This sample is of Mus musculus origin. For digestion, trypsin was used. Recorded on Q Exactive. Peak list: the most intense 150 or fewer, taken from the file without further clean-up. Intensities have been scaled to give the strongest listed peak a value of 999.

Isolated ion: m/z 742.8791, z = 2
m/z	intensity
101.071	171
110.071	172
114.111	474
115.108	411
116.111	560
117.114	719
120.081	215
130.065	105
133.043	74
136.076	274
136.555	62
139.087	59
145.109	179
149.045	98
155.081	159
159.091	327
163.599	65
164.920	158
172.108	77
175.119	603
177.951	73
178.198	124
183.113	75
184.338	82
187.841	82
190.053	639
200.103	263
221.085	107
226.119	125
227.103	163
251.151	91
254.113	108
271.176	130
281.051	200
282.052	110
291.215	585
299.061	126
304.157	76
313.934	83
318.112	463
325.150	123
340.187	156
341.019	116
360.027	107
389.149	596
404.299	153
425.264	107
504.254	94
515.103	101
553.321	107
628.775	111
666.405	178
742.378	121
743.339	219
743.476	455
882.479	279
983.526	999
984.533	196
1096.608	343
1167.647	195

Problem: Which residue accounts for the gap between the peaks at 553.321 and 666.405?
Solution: Observed difference: 113.084. Matching residue: leucine or isoleucine (L/I). Residue mass: 113.084.

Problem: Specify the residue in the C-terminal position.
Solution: Arginine, written R.

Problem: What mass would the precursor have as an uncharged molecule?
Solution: Taking the proton mass 1.00728 off the m/z and then multiplying by 2 gives 1483.744 Da.

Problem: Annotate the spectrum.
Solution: 101.071 (Imm-Q) | 110.071 (Imm-H) | 114.111 (tag reporter) | 115.108 (tag reporter) | 116.111 (tag reporter) | 117.114 (tag reporter) | 172.108 (int(QA-CO)) | 175.119 (y(1)) | 190.053 (b(1)) | 200.103 (int(QA)) | 251.151 (int(HL)) | 254.113 (b(2)-CH4SO) | 271.176 (y(2)-NH3) | 318.112 (b(2)) | 325.150 (b(3)-CH4SO) | 389.149 (b(3)) | 425.264 (y(3)) | 553.321 (y(4)) | 666.405 (y(5)) | 882.479 (y(7)) | 983.526 (y(8)) | 984.533 (y(8) M+1) | 1096.608 (y(9)) | 1167.647 (y(10))

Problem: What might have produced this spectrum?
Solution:
  [+42.0106]-M[+15.9949]QAITSELQHLR (high)

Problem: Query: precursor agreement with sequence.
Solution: Since the calculated m/z is 742.8799, the error works out to -1.1 ppm.

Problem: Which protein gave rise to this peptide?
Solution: Coiled-coil domain containing 136 (Ccdc136, F6VCV9), residues 1 to 12.

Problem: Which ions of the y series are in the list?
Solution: y1, y3, y4, y5, y7, y8, y9 and y10.

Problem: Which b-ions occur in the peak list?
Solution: b1, b2 and b3.